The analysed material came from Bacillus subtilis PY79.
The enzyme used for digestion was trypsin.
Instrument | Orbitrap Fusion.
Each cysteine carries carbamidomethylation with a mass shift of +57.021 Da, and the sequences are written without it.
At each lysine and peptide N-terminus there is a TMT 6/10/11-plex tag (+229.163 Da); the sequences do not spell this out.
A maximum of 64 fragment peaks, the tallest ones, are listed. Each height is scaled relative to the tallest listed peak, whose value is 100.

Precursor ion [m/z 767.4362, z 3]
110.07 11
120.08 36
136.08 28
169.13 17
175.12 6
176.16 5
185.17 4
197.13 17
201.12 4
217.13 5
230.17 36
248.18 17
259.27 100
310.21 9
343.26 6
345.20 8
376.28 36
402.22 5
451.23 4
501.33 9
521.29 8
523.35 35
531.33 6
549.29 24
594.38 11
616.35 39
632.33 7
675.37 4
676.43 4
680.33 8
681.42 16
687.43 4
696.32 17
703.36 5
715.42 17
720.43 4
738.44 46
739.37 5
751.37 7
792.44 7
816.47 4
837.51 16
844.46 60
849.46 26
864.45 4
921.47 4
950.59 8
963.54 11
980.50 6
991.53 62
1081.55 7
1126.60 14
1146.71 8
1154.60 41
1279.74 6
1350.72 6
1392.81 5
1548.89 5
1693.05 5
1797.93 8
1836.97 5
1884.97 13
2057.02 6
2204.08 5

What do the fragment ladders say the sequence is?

The precursor appears at m/z 767.4362 with charge 3+; its neutral mass is 2299.287 Da.

For the y series, read from the C-terminus and start from water plus a proton (19.018):
y1 376.28: +357.26 = K(+229.16)
y2 523.35: +147.07 = F
y3 594.38: +71.03 = A
y4 681.42: +87.04 = S
y5 738.44: +57.02 = G
y6 837.51: +99.07 = V
y7 950.59: +113.08 = L/I
y9 1146.71: +196.12 = perhaps P + V (order unknown)
How far from the last y ion to MH+? 1153.58 = an unassigned stretch

b series, read from the N-terminus, beginning at a proton (1.007):
b? 501.33: +500.32 = an unassigned stretch
b? 616.35: +115.02 = tentatively D
b? 715.42: +99.07 = V
b? 844.46: +129.04 = E
b? 991.53: +147.07 = F
b? 1154.60: +163.07 = Y
b? 1350.72: +196.12 = perhaps P + V (order unknown)

Sequence with mass gaps: (500.32 Da)(115.02 Da)VEFY(196.12 Da)LVGSAFK. Read L as L or I.

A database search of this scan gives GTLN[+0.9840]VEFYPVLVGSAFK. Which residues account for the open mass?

500.32 Da is [+229.1629]-GTL, whose residues add up to 500.316.
115.02 Da is N[+0.9840], whose residues add up to 115.027.
196.12 Da is PV, whose residues add up to 196.121.
Calculated mass 2299.287 Da; observed 2299.287 Da.

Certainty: 99%
What each peak is:
ion	m/z
immonium F	120.08
immonium Y	136.08
int(PV-CO)	169.13
int(PV)	197.13
whole tag	230.17
int(PVL)	310.21
y1	376.28
b3	501.33
y2	523.35
y3	594.38
b4	616.35
y4	681.42
a5	687.43
b5	715.42
y5-H2O	720.43
y5	738.44
a6	816.47
y6	837.51
b6	844.46
y7	950.59
a7	963.54
b7	991.53
a8	1126.60
y9	1146.71
b8	1154.60
b10	1350.72